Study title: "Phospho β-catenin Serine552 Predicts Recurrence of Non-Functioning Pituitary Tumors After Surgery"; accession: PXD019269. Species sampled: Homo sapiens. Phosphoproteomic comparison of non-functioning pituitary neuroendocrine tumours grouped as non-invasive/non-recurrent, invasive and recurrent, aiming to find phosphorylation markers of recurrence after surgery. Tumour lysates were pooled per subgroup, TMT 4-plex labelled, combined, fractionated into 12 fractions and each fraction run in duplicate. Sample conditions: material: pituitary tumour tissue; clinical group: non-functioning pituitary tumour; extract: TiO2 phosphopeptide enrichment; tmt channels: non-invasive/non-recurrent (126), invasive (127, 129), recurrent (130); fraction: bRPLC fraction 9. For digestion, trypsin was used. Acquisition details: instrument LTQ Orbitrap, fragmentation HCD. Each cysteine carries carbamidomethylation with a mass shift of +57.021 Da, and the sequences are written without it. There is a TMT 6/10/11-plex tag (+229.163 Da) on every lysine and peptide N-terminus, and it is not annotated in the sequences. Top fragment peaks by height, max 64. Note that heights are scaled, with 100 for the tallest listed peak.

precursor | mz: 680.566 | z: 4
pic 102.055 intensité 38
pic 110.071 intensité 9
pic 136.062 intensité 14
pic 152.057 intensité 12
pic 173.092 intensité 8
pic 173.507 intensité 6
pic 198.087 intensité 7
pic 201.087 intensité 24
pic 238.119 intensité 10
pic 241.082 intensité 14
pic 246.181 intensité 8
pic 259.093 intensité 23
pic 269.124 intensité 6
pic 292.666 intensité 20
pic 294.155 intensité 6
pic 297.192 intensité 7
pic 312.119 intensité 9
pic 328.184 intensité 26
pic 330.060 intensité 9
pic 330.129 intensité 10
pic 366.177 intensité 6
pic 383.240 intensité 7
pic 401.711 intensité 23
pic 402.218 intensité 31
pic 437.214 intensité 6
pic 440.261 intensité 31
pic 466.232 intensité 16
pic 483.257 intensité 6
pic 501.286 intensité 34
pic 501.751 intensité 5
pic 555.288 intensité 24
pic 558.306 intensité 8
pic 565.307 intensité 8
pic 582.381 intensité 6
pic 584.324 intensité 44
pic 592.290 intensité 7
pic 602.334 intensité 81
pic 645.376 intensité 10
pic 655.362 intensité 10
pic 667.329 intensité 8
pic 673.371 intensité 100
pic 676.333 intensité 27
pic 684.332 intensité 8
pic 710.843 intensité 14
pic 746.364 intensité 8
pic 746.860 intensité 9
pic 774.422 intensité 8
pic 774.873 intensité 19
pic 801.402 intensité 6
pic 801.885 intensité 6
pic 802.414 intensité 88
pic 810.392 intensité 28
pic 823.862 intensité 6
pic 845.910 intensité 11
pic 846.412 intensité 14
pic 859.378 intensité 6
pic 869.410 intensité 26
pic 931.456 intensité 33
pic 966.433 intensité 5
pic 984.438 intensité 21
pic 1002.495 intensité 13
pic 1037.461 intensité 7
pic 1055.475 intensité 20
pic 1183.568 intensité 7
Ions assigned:
402.218,b2 +GD
501.286,b3 +V
602.334,b4 +T
673.371,b5 +A
802.414,b6 +E
931.456,b7 +E
1002.495,b8 +A
584.324,b4-H2O
655.362,b5-H2O
1183.568,b11-H2O
645.376,a5
774.422,a6
173.092,int TA
201.087,int AE
241.082,int EE-H2O
259.093,int EE
312.119,int AEE-H2O
330.129,int AEE
102.055,imm E
110.071,imm H
Top hit: GDVTAEEAAGAS(ph)PAKANGQENGH (confidence 0.90)
PTMs: phosphorylation on S12; Chemical formula: C103[13C]8H178N31[15N]2O44P; Matched intensity: 53%; Bonds covered: 7 of 22; Species: Homo sapiens; Neutral mass: 2718.235 Da; Cleavage: one end was not made by the enzyme; Residues the ladder does not order: G1-D2, A9-H23